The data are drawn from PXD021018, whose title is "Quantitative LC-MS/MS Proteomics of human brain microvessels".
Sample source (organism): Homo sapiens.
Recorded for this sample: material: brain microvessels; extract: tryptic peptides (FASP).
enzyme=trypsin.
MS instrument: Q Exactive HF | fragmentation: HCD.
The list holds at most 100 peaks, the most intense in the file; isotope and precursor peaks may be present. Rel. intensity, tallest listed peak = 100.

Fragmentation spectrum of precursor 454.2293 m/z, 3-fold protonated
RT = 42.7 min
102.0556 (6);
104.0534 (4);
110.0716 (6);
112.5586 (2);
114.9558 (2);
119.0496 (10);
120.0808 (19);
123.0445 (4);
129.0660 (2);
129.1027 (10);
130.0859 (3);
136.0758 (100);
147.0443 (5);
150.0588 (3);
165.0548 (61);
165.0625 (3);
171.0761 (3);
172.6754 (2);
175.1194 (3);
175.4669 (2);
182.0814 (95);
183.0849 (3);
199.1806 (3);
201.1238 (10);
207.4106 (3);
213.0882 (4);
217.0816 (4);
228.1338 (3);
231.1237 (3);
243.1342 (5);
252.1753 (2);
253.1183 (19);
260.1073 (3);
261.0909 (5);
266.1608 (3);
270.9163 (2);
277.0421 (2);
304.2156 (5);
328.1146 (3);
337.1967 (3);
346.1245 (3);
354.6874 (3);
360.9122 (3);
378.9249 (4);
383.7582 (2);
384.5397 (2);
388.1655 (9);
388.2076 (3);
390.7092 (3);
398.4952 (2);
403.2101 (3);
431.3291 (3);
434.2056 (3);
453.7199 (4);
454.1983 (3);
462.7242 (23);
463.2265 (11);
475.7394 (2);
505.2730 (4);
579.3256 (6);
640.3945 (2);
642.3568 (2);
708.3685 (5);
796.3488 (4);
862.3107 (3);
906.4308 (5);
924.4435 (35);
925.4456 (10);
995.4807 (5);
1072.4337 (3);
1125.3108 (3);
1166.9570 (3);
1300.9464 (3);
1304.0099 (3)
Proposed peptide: KHEAIETDIAAY (0.99)
Elemental formula: C60H93N15O21; Bond coverage: 6 of 11; Source protein: Spectrin beta chain, non-erythrocytic 1 (SPTBN1, Q01082); Location: 463-474; Peptide ends: one end was not made by the enzyme; Residues whose order the peaks leave open: K1-H2, E3-I5, T7-D8, I9-A10
Assignments:
136.0758 → Y immonium
182.0814 → y1
924.4435 → b8
462.7242 → b8(2+)
253.1183 → y2
463.2265 → b8(2+)+i
925.4456 → b8+i
579.3256 → b5
102.0556 → E immonium
110.0716 → H immonium
906.4308 → b8-H2O
708.3685 → b6
243.1342 → internal IE
217.0816 → internal TD
346.1245 → internal ETD
328.1146 → internal ETD-H2O
183.0849 → y1+i
266.1608 → b2
354.6874 → b6(2+)